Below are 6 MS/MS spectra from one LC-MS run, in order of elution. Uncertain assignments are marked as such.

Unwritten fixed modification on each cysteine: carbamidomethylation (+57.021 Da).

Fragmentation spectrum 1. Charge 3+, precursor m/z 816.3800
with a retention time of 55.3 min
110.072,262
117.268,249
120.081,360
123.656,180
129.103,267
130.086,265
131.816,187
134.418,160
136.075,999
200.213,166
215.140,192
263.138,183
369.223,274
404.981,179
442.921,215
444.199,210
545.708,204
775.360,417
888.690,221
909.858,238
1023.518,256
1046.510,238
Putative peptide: LTFLNRGEDYVMTMPYAHCK via the M+1 peak (0.55) / LTFLN(deam)RGEDYVMTMPYAHCK (0.05)
The 1 Da shift has two readings: isotope or deamidation.
Annotation under the best match:
mz,ion
110.072,immonium H
120.081,immonium F
129.103,y1-H2O
130.086,y1-NH3
136.075,immonium Y
215.140,b2
263.138,int YV
444.199,y3
775.360,y6
1046.510,b9

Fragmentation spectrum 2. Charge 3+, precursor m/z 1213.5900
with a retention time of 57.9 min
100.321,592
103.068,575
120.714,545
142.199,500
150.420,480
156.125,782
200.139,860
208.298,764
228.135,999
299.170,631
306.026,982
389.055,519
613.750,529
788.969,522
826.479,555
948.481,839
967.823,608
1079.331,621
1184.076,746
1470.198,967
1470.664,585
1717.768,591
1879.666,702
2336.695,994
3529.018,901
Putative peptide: NLADATIEINTDDNLEPELKDYKCEVTSGTLR via the M+1 peak (0.60)
Annotation:
mz,ion
200.139,a2
228.135,b2
299.170,b3
948.481,y16++
1184.076,y20++
1470.198,y25++

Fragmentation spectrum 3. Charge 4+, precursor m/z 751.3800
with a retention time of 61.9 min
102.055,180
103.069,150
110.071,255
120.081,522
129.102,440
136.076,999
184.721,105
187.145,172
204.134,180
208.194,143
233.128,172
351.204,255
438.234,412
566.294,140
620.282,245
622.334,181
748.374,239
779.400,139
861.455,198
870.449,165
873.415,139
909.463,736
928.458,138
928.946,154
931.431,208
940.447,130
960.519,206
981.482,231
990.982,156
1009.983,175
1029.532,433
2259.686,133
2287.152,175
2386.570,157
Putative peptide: LSHNGIFTLYSYRDPN(deam)TIETLQSFGK (0.50) / LSHNGIFTLYSYRDPNTIETLQSFGK via the M+1 peak (0.15) / LSHN(deam)GIFTLYSYRDPNTIETLQSFGK (0.05)
Annotation under the best match:
mz,ion
102.055,immonium E
110.071,immonium H
120.081,immonium F
129.102,y1-H2O
136.076,immonium Y
204.134,y2
351.204,y3
438.234,y4
566.294,y5
622.334,b6
870.449,b8
909.463,y8
928.946,y16++
931.431,b16-H2O++
940.447,b16++
990.982,b17++

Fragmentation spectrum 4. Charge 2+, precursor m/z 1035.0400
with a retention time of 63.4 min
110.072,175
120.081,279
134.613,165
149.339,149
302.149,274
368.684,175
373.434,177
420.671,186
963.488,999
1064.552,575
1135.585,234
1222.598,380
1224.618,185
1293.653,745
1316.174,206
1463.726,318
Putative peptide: no confident match

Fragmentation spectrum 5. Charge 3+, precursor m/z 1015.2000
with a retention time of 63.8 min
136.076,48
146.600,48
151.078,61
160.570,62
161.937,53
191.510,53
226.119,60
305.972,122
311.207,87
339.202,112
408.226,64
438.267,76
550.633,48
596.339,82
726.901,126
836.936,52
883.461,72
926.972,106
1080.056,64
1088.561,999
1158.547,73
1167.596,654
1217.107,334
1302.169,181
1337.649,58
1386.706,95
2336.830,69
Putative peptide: ASLPAGLVGTPPESPSEPREDVLGFLPGPR via the M+1 peak (0.60)
Annotation:
mz,ion
226.119,int PAG
339.202,int LPAG
438.267,int PAGLV
726.901,y13++
883.461,y16++
926.972,y17++
1080.056,y20-NH3++
1088.561,y20++
1167.596,y22++
1217.107,y23++
1302.169,y25++

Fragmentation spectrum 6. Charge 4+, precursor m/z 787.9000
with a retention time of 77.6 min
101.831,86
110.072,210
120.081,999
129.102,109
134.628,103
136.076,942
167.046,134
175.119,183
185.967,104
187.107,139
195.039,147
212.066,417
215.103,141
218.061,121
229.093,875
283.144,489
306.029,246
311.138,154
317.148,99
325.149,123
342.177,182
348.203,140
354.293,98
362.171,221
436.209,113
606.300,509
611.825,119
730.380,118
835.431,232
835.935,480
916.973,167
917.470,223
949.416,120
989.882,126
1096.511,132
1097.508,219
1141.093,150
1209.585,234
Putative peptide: NNIDVFYFSTLYPLHILFVEDGKMDR via the M+2 peak (0.90)
Annotation:
mz,ion
110.072,immonium H
120.081,immonium F
136.076,immonium Y
175.119,y1
187.107,int DV-CO
212.066,b2-NH3
215.103,int DV
229.093,b2
283.144,int FY-CO
311.138,int FY
317.148,y8+++
325.149,b3-NH3
342.177,b3
348.203,int PLH
362.171,int DVF
606.300,y5
730.380,y12++
835.431,y14++
835.935,y14++ isotope
916.973,y15++
917.470,y15++ isotope
1096.511,y9
1097.508,y9 isotope
1141.093,y19++
1209.585,y10

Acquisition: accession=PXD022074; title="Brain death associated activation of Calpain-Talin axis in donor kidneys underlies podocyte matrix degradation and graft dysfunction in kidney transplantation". Source species: Homo sapiens. Sample conditions: run type: fraction series; material: kidney cortex biopsy, pooled; fraction: gel slice 07. Peptides were generated by digestion with trypsin. Tandem mass spectra were obtained on Q Exactive HF.